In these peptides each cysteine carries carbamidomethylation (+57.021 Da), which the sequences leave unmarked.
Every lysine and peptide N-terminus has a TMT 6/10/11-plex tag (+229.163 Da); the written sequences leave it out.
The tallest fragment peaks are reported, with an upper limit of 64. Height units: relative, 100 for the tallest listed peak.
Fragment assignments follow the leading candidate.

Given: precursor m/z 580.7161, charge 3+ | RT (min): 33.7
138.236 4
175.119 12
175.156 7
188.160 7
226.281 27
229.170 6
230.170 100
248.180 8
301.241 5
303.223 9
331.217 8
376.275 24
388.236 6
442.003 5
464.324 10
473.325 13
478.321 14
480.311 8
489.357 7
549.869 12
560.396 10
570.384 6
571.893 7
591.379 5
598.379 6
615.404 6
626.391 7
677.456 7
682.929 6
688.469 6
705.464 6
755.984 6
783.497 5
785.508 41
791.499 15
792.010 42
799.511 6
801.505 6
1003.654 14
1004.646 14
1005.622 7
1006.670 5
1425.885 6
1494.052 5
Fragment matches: 376.275 y(1) +K; 489.357 y(2) +I; 560.396 y(3) +A; 785.508 y(5) +PQ; 571.893 y(6)²⁺ +K; 705.464 y(9)²⁺ +GPI; 331.217 b(1) +T; 388.236 b(2) +G; 598.379 b(4) +PI; 478.321 b(5)²⁺ +K; 626.391 b(8)²⁺ +PQA; 682.929 b(9)²⁺ +I; 303.223 a(1); 570.384 a(4); 230.170 tag ion
Leading candidate: TGPIKPQAIK
Chance of being right: 99%
Other contenders: n/a
Modifications: only the fixed ones; Molecular formula: C72[13C]12H145N16[15N]3O19; Share of listed intensity explained: 48%; Backbone bonds with an ion: 7 of 9; Protein match: Protein PRRC2C (PRRC2C, Q9Y520); Residues: 2881-2890; Observed mass: 1739.126 Da; Stretches of unproven order: P3-I4, P6-Q7

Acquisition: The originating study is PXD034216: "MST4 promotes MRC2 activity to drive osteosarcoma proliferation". Sample organism: Homo sapiens. Sample conditions: strain: SaOS-2; material: osteosarcoma cells; tmt mix: MST4 overexpression and empty vector control, three replicates each. Protein cleavage by trypsin. Acquisition: HCD on Orbitrap Fusion.